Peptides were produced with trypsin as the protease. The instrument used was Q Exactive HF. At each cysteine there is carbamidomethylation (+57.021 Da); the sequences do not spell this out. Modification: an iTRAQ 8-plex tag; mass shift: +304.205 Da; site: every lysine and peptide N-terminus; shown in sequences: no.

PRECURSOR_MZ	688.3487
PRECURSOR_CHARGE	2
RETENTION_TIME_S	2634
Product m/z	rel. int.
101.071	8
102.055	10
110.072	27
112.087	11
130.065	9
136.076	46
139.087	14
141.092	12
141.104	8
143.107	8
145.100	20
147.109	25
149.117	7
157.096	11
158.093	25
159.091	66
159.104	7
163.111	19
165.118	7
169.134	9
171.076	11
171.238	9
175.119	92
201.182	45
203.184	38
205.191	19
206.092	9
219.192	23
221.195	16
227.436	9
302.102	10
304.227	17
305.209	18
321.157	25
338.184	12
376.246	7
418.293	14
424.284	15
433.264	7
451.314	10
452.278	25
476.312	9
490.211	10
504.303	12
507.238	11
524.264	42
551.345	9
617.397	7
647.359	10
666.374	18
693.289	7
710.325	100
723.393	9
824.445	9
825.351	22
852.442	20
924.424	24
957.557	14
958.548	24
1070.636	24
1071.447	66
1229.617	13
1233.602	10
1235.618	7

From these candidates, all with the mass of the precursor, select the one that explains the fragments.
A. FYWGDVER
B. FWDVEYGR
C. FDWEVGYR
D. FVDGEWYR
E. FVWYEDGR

Answer: D (FVDGEWYR).

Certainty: firm
Peak assignments: 175.12 -> y1 | 338.18 -> y2 | 524.26 -> y3 | 710.33 -> y5 | 825.35 -> y6 | 924.42 -> y7 | 452.28 -> b1 | 551.35 -> b2 | 666.37 -> b3 | 723.39 -> b4 | 852.44 -> b5 | 158.09 -> y1-NH3 | 321.16 -> y2-NH3 | 507.24 -> y3-NH3 | 693.29 -> y5-NH3 | 424.28 -> a1 | 824.45 -> a5 | 102.06 -> E immonium | 112.09 -> R-NH3 immonium | 136.08 -> Y immonium | 159.09 -> W immonium